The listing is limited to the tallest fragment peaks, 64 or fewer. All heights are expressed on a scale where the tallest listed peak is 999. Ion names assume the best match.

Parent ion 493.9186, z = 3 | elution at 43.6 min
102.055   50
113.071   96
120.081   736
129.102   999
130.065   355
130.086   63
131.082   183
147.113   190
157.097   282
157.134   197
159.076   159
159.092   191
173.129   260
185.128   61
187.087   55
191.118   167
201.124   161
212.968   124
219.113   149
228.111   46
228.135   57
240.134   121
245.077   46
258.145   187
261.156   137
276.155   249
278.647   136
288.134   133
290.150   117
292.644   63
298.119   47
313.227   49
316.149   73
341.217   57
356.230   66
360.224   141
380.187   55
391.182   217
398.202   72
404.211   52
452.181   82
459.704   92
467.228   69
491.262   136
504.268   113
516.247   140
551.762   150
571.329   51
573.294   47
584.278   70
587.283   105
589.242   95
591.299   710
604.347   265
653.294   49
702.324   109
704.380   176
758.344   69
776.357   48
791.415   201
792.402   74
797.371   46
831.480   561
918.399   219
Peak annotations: 147.113 = y1 +K; 276.155 = y2 +E; 391.182 = y3 +D; 504.268 = y4 +I; 591.299 = y5 +S; 704.380 = y6 +L; 791.415 = y7 +S; 258.145 = b2 +EK; 776.357 = b7; 129.102 = y1-H2O; 130.086 = y1-NH3; 187.087 = y3-H2O++; 240.134 = b2-H2O; 398.202 = b4-H2O; 584.278 = b5-H2O; 292.644 = b5-H2O++; 758.344 = b7-H2O; 102.055 = a1; 316.149 = internal SID; 159.092 = imm W
First choice: EKASWSSLSIDEK
Probability: 90%
Other possibilities: nothing close
Mods: none; Error: +5.9 ppm; Explained intensity: 38%; Bond coverage: 8 of 12; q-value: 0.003; Precursor neutral mass: 1478.734 Da; Order taken from the database: E1-K2, A3-S6
Probably co-isolated: GVGGIIMVNK, 2+, precursor 494.29. Ions: 157.097 = b2; 261.156 = y2; 360.224 = y3; 491.262 = y4; 604.347 = y5; 831.480 = y8

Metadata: This sample is of Bos taurus origin. Experimental condition: strain: German Holstein; material: kidney cortex and medulla; medium: total mixed ration, 15% crude protein. Proteolytic enzyme: trypsin. The data come from Q Exactive HF.